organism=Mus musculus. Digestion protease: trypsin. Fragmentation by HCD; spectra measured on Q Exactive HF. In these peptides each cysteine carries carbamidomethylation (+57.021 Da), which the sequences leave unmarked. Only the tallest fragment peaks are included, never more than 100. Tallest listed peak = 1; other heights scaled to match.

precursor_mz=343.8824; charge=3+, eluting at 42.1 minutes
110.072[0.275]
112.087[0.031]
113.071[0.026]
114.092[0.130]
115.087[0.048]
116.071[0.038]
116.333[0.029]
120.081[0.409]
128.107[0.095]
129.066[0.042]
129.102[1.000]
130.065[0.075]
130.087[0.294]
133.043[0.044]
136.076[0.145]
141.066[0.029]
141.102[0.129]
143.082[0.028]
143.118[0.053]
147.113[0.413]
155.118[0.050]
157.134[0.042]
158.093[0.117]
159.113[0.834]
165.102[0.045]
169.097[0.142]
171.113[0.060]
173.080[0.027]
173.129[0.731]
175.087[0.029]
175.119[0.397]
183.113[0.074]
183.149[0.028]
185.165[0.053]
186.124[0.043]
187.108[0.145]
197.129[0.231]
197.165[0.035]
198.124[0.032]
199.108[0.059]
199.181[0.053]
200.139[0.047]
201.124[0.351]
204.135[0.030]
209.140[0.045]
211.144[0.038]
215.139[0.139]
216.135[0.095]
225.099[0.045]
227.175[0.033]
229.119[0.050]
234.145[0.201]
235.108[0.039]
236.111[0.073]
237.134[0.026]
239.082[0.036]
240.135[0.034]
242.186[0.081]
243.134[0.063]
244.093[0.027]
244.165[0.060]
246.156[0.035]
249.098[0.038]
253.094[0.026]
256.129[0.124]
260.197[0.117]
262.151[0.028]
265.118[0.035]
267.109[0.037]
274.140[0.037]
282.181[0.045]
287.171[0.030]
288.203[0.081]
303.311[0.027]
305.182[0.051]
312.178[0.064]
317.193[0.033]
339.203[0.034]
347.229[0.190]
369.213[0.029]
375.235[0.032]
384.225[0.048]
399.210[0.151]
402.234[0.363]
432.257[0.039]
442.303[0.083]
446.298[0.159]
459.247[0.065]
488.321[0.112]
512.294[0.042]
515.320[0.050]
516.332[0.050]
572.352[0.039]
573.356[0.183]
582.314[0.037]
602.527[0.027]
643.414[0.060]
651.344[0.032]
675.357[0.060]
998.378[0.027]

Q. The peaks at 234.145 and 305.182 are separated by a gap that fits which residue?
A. Here the gap is 71.037, a match for alanine (A) with its residue mass of 71.037.

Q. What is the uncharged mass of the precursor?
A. 1028.625 Da, from (m/z − 1.00728) × 3.

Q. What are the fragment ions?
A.
| m/z | ion |
|---|---|
| 147.113 | y1 +K |
| 234.145 | y2 +S |
| 305.182 | y3 +A |
| 402.234 | y4 +P |
| 643.414 | y6 +KI |
| 187.108 | b2 +SV |
| 274.140 | b3 +S |
| 515.320 | b5 +IK |
| 129.102 | y1-H2O |
| 130.087 | y1-NH3 |
| 216.135 | y2-H2O |
| 287.171 | y3-H2O |
| 384.225 | y4-H2O |
| 169.097 | b2-H2O |
| 256.129 | b3-H2O |
| 369.213 | b4-H2O |
| 159.113 | a2 |
| 282.181 | int. IPA |
| 442.303 | int. SIKI |

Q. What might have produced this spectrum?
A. SVSIKIPASK - 99%

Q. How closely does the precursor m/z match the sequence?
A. That is an error of +2.3 ppm, since the calculated m/z is 343.8816.